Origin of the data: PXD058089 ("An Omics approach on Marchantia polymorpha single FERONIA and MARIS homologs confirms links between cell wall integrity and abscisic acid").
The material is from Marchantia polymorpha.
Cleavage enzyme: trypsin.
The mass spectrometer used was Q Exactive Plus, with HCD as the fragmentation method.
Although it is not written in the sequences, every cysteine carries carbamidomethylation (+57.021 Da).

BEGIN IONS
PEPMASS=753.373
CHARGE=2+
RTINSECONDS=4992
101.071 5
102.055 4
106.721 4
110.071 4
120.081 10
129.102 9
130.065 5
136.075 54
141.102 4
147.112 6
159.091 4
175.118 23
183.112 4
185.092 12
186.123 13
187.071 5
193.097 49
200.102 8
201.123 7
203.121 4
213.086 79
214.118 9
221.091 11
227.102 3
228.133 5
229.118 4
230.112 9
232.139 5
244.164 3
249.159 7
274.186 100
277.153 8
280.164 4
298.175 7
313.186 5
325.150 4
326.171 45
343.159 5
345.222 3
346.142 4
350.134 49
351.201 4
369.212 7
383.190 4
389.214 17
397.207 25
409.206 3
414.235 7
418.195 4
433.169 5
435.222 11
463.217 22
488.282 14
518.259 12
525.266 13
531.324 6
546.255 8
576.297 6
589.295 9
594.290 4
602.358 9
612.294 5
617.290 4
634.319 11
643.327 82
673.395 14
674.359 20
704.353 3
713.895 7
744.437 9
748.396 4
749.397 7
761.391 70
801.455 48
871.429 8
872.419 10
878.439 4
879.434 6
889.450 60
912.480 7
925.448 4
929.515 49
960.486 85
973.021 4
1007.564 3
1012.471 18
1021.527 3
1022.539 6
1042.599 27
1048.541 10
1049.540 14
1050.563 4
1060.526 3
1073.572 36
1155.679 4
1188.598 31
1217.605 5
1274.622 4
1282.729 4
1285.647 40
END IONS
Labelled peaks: y1 +R (175.118); y2 +V (274.186); y3 +D (389.214); y4 +V (488.282); y5 +W (674.359); y6 +S (761.391); y7 +Q (889.450); y8 +A (960.486); y9 +L (1073.572); y10 +D (1188.598); y11 +P (1285.647); y11²⁺ (643.327); b2 +GY (221.091); b4 +PD (433.169); b5 +L (546.255); b6 +A (617.290); y7-NH3 (872.419); y11-H2O²⁺ (634.319); a2 (193.097); a5 (518.259); a6 (589.295); PD-CO internal (185.092); AQ internal (200.102); DL-CO internal (201.123); PD internal (213.086); DL internal (229.118); LAQ internal (313.186); PDL internal (326.171); PDLA internal (397.207); PDLAQ internal (525.266); PDLAQS internal (612.294); Imm-Q (101.071); Imm-Y (136.075); Imm-W (159.091)
Plausible peptides:
1) GYPDLAQSWVDVR (high)
Formula: C68H100N18O21
Monoisotopic mass: 1504.7310 Da
Bonds covered: 11 of 12
Stretches of unproven order: G1-Y2